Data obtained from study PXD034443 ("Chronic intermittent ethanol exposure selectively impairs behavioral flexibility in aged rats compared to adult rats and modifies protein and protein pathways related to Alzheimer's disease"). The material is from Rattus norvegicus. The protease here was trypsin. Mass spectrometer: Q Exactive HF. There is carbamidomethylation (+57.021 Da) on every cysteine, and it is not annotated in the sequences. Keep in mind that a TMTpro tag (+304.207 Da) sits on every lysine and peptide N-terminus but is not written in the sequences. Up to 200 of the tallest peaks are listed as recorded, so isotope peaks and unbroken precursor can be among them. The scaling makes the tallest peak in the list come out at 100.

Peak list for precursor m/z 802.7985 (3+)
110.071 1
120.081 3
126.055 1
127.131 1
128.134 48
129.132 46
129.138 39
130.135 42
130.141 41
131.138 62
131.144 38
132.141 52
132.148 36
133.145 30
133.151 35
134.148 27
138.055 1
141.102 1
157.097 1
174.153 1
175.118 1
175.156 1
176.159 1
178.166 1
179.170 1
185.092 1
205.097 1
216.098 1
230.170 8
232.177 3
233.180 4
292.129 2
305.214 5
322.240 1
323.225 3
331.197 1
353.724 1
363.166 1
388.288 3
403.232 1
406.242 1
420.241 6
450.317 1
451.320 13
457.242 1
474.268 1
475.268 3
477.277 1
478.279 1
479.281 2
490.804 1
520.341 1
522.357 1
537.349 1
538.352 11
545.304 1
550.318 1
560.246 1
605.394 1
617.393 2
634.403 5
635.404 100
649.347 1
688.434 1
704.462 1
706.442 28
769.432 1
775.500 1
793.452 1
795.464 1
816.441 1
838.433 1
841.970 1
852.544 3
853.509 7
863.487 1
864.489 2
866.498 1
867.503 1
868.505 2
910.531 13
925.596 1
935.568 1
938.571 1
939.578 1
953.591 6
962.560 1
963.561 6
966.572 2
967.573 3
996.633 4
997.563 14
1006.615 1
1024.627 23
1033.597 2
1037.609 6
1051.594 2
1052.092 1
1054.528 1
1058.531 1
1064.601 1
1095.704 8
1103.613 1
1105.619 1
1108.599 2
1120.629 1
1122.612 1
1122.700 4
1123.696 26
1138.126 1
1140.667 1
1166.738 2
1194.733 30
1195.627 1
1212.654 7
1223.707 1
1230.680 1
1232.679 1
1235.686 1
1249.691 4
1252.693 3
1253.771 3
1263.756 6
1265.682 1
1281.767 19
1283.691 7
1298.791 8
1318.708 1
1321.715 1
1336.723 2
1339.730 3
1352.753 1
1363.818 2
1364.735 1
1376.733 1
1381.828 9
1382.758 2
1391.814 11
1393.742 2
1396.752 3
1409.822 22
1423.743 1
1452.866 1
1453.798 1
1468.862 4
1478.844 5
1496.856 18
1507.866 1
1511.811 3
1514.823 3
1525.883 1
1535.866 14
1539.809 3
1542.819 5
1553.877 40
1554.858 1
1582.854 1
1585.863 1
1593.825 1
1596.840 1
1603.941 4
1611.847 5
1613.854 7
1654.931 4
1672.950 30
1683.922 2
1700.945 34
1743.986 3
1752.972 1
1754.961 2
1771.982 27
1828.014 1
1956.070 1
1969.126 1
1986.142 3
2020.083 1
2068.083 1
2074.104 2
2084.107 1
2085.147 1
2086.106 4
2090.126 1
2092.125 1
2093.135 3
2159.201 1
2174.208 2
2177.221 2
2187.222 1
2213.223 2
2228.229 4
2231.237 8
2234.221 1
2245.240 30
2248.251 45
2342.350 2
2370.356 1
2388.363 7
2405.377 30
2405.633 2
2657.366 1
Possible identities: {"N[+0.9840]KTAVASQSGFAPSK": 0.99}
Modified residues: deamidation on N1 | Mass error: +0.0 ppm | Share of listed intensity explained: 77% | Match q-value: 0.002 | Observed mass: 2405.374 Da | Residues the ladder does not order: none
Ions assigned: 451.320 [y1]; 538.352 [y2]; 635.404 [y3]; 706.442 [y4]; 353.724 [y4(2+)]; 853.509 [y5]; 910.531 [y6]; 997.563 [y7]; 1212.654 [y9]; 1283.691 [y10]; 1382.758 [y11]; 1453.798 [y12]; 1554.858 [y13]; 420.241 [b1]; 852.544 [b2]; 953.591 [b3]; 1024.627 [b4]; 1123.696 [b5]; 1194.733 [b6]; 1281.767 [b7]; 1409.822 [b8]; 1496.856 [b9]; 1553.877 [b10]; 1700.945 [b11]; 1771.982 [b12]; 1956.070 [b14]; 520.341 [y2-H2O]; 617.393 [y3-H2O]; 688.434 [y4-H2O]; 1108.599 [y8-NH3]; 1195.627 [y9-NH3]; 1265.682 [y10-H2O]; 1969.126 [y14-H2O]; 1006.615 [b4-H2O]; 1263.756 [b7-H2O]; 1391.814 [b8-H2O]; 1478.844 [b9-H2O]; 1535.866 [b10-H2O]; 1683.922 [b11-NH3]; 841.970 [b11-H2O(2+)]; 1754.961 [b12-NH3]; 925.596 [a3]; 996.633 [a4]; 1095.704 [a5]; 1166.738 [a6]; 1253.771 [a7]; 1381.828 [a8]; 1468.862 [a9]; 1525.883 [a10]; 1672.950 [a11]; 1743.986 [a12]; 157.097 [PS-CO internal]; 185.092 [PS internal]; 205.097 [GF internal]; 216.098 [SQ internal]; 292.129 [SGF internal]; 363.166 [SGFA internal]; 605.394 [KTA internal]; 704.462 [KTAV internal]; 120.081 [immonium F]; 305.214 [cleaved tag]; 127.131 [reporter ion]; 128.134 [reporter ion]; 129.132 [reporter ion]; 129.138 [reporter ion]; 130.135 [reporter ion]; 130.141 [reporter ion]; 131.138 [reporter ion]; 131.144 [reporter ion]; 132.141 [reporter ion]; 132.148 [reporter ion]; 133.145 [reporter ion]; 133.151 [reporter ion]; 134.148 [reporter ion]